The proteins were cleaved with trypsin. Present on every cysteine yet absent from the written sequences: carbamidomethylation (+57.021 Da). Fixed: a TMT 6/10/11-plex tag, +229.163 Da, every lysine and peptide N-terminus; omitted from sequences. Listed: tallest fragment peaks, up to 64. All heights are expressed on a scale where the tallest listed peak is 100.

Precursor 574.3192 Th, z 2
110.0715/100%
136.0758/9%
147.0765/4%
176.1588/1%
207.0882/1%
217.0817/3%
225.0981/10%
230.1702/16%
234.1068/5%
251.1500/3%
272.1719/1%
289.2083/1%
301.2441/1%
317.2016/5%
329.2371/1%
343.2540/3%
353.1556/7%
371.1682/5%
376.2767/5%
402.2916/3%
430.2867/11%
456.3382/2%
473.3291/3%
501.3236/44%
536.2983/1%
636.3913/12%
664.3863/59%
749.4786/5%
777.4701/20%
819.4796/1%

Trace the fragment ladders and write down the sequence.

Since the precursor at m/z 574.3192 has charge 2+, its neutral mass is 1146.624 Da.

y series, C-terminal end first, starting from the mass of water plus a proton (19.018):
y1 147.0765: +128.0587 = Q
y2 234.1068: +87.0303 = S
y3 371.1682: +137.0614 = H
MH+ exceeds the last y ion by 776.46, corresponding to residues left unassigned

b series, N-terminal end first, starting from the mass of a proton (1.007):
b1 317.2016: +316.1943 = S with the terminal +229.16
b2 430.2867: +113.0851 = L/I
b3 501.3236: +71.0369 = A
b4 664.3863: +163.0627 = Y
b5 777.4701: +113.0838 = L/I
Delta (MH+ - H2O - last b): 352.15 = residues left unassigned

The matched peptide is SLAYIHSQ, calculated mass 1146.624 Da. Note that the steps do not separate L from I.

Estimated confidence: firm, 99%
Interpreted peaks:
110.0715: imm H
136.0758: imm Y
147.0765: y(1)
207.0882: internal HS-H2O
217.0817: y(2)-NH3
225.0981: internal HS
230.1702: tag ion
234.1068: y(2)
251.1500: internal IH
289.2083: a(1)
317.2016: b(1)
353.1556: y(3)-H2O
371.1682: y(3)
402.2916: a(2)
430.2867: b(2)
473.3291: a(3)
501.3236: b(3)
636.3913: a(4)
664.3863: b(4)
749.4786: a(5)
777.4701: b(5)